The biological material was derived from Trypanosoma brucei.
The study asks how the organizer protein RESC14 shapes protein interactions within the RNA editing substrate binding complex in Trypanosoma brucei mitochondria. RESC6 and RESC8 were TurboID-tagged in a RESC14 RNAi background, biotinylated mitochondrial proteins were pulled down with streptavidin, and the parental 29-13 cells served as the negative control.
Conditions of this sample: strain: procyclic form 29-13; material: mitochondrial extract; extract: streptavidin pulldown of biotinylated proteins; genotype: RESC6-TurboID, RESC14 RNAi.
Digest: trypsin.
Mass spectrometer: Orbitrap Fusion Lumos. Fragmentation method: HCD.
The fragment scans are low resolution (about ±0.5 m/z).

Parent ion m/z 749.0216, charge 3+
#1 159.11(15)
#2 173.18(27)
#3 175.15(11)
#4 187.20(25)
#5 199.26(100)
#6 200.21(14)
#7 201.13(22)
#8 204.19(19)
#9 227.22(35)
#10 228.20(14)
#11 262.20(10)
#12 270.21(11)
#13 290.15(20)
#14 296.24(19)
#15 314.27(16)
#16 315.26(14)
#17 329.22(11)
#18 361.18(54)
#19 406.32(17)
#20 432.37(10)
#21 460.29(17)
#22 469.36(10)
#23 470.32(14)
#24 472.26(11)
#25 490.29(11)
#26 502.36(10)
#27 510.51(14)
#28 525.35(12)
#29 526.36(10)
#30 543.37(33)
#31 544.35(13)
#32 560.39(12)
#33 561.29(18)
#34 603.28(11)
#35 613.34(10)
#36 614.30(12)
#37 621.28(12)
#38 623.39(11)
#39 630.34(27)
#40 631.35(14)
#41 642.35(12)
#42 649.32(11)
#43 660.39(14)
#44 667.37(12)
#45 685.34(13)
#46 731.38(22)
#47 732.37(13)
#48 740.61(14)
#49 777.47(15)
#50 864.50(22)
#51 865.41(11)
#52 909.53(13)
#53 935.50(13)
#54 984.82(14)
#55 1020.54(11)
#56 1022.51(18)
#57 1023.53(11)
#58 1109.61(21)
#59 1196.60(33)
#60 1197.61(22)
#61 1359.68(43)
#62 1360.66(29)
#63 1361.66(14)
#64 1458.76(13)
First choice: LISLC[Carbamidomethyl]EAVYSSSASFSHSDGK, confident
Modified residues: carbamidomethylation on C5 | Calculated mass: 2244.0369 Da | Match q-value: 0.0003 | Measured neutral mass: 2244.043 Da | Order taken from the database: L4-A7, S18-D19, G20-K21
Assigned peaks: 199.26 [a2] | 1359.68 [y13] | 227.22 [b2] | 543.37 [y5] | 1196.60 [y12] | 1360.66 [y13 iso1] | 630.34 [y6] | 187.20 [y2-NH3] | 1197.61 [y12 iso1] | 864.50 [y8] | 1109.61 [y11] | 204.19 [y2] | 296.24 [b3-H2O] | 1022.51 [y10] | 406.32 [y4] | 314.27 [b3] | 777.47 [y7] | 631.35 [y6 iso1] | 1458.76 [y14] | 544.35 [y5 iso1] | 935.50 [y9] | 525.35 [y5-H2O or b9 2+] | 865.41 [y8 iso1] | 1023.53 [y10 iso1] | 613.34 [y6-NH3]